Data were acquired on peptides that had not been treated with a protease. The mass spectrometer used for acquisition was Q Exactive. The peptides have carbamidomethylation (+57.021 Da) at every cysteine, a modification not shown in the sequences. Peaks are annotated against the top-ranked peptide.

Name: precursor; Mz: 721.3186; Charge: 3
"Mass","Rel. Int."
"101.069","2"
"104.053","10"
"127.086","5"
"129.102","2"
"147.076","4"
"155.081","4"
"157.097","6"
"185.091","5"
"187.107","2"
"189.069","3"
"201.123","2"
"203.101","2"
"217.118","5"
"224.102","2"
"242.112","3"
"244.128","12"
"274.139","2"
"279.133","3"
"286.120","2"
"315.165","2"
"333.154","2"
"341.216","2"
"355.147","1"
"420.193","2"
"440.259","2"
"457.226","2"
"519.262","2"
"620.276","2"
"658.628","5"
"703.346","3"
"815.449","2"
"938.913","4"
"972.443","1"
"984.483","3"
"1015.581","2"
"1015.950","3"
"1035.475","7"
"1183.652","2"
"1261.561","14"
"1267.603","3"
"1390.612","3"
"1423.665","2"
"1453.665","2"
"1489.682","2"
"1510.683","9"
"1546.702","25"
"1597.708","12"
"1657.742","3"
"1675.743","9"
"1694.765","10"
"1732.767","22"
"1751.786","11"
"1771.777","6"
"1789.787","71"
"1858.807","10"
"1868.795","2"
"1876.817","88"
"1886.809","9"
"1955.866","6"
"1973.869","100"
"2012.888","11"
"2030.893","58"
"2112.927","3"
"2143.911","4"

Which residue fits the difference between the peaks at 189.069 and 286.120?
The peaks are 97.051 apart, matching proline (P) with residue mass 97.053.

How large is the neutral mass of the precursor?
Taking the proton mass 1.00728 off the m/z and then multiplying by 3 gives 2160.934 Da.

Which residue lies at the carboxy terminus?
S (serine).

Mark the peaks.
1035.475 = y9 | 1261.561 = y11 +PE | 1390.612 = y12 +E | 1489.682 = y13 +V | 1546.702 = y14 +G | 1675.743 = y15 +E | 1732.767 = y16 +G | 1789.787 = y17 +G | 1876.817 = y18 +S | 938.913 = y18^2 | 1973.869 = y19 +P | 658.628 = y19^3 | 2030.893 = y20 +G | 1015.950 = y20^2 | 189.069 = b2 +MG | 286.120 = b3 +P | 1657.742 = y15-H2O | 1771.777 = y17-H2O | 1858.807 = y18-H2O | 1955.866 = y19-H2O | 2012.888 = y20-H2O | 127.086 = int GP-CO | 129.102 = int GV-CO | 155.081 = int GP | 157.097 = int GV | 185.091 = int PS | 224.102 = int GPS-H2O | 242.112 = int GPS | 101.069 = immonium Q | 104.053 = immonium M

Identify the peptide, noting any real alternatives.
MGPSGGEGVEPERREAQDSSS [high, 99%]